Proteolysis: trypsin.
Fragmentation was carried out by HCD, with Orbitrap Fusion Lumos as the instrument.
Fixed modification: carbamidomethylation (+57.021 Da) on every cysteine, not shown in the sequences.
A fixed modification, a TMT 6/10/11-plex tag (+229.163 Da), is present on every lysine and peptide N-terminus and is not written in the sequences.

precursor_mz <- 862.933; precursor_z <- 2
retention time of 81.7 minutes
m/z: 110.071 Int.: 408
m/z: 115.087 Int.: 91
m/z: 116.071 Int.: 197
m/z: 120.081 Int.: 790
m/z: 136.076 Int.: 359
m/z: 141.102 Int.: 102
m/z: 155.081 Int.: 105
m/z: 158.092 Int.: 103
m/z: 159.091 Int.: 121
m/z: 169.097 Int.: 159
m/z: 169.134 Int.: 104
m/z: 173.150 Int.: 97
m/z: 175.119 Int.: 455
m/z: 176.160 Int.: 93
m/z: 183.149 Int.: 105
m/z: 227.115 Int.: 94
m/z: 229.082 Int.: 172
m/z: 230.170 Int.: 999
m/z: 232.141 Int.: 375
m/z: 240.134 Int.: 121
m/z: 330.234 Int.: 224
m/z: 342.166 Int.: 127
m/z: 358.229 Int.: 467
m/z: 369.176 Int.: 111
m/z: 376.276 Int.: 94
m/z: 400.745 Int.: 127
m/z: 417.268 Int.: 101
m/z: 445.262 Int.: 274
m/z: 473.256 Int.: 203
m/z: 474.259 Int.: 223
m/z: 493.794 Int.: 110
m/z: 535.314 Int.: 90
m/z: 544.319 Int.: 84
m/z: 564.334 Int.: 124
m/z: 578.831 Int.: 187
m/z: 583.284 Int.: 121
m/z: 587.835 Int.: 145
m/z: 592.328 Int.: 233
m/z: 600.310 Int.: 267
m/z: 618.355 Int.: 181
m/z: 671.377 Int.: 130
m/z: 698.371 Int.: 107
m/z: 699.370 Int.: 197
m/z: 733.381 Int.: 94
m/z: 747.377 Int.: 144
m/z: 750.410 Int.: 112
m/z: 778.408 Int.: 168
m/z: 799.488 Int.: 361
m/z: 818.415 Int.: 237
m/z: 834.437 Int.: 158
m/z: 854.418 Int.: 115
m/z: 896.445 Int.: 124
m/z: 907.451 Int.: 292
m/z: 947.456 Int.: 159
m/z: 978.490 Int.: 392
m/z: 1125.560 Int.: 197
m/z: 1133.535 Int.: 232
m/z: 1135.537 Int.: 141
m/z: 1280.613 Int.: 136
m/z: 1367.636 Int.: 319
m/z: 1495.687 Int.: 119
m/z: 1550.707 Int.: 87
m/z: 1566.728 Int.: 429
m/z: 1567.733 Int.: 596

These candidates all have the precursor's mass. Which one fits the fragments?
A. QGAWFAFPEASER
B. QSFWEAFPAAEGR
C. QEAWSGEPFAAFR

B, i.e. QSFWEAFPAAEGR. Series b and y, matched ions: 4 for A, 16 for B and 4 for C.

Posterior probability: 99%
Peaks accounted for:
- y1, 175.119
- y2, 232.141
- y6, 600.310
- y7, 747.377
- y8, 818.415
- y9, 947.456
- y10, 1133.535
- y11, 1280.613
- y12, 1367.636
- b1, 358.229
- b2, 445.262
- b3, 592.328
- b4, 778.408
- b5, 907.451
- b6, 978.490
- b7, 1125.560
- y1-NH3, 158.092
- y6-NH3, 583.284
- a1, 330.234
- a2, 417.268
- a3, 564.334
- a4, 750.410
- p-NH3++, 854.418
- internal PA-CO, 141.102
- internal PA, 169.097
- internal PAA, 240.134
- internal PAAE, 369.176
- immonium F, 120.081
- immonium W, 159.091
- whole tag, 230.170